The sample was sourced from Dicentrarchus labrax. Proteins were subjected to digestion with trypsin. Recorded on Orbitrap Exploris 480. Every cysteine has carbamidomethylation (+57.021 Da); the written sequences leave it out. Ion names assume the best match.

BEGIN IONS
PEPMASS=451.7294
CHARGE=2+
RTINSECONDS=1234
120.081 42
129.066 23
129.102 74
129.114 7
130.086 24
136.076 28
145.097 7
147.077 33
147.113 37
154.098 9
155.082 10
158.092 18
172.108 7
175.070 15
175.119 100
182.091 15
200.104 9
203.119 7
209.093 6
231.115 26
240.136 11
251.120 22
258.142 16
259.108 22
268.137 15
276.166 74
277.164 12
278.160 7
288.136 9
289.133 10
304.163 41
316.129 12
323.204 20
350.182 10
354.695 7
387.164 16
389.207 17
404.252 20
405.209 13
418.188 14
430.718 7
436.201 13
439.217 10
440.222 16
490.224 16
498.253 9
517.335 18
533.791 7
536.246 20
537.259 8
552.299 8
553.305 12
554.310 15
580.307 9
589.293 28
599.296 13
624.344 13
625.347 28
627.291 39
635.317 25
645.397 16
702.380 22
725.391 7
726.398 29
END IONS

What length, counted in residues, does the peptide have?
The peptide has 7 residues.

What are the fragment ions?
175.119 y1, 276.166 y2, 405.209 y3, 536.246 y4, 635.317 y5, 268.137 b2, 498.253 b4, 627.291 b5, 158.092 y1-NH3, 350.182 b3-NH3, 599.296 a5, 129.114 immonium R

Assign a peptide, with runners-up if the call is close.
[Gln->pyro-Glu]-QRVMETR - firm

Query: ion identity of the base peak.
m/z 175.119 represents y1, namely the last residue (R), charge 1+.

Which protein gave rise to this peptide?
C1q domain-containing protein (LOC127363979, A0A8P4KRV0), residues 54 to 60; it is shared, with other genes numbering 3.

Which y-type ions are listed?
y1, y2, y3, y4 and y5.